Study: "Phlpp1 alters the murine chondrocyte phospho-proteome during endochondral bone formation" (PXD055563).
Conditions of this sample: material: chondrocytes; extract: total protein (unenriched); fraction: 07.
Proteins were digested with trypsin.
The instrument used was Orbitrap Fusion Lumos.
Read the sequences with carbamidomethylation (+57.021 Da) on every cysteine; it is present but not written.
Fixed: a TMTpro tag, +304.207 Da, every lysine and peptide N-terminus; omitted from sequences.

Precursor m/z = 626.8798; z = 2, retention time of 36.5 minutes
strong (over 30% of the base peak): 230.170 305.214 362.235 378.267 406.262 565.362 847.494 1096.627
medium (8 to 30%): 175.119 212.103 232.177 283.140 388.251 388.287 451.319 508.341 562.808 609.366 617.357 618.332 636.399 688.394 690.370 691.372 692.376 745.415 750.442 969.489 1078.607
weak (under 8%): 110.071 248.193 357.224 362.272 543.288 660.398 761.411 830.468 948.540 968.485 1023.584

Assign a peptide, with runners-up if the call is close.
TPNAGGK (confident)

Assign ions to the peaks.
212.103: int(PN)
283.140: int(PNA)
305.214: cleaved tag
378.267: a(1)
406.262: b(1)
451.319: y(1)
508.341: y(2)
565.362: y(3)
617.357: b(3)
636.399: y(4)
660.398: a(4)
688.394: b(4)
745.415: b(5)
750.442: y(5)
830.468: y(6)-NH3
847.494: y(6)

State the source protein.
Zinc finger CCCH domain-containing protein 4 (Zc3h4, Q6ZPZ3), residues 1154 to 1160.

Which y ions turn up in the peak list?
y1, y2, y3, y4, y5 and y6.

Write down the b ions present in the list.
b1, b3, b4 and b5.

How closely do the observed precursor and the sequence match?
The theoretical value, m/z 626.8789, yields a relative error of +1.4 ppm.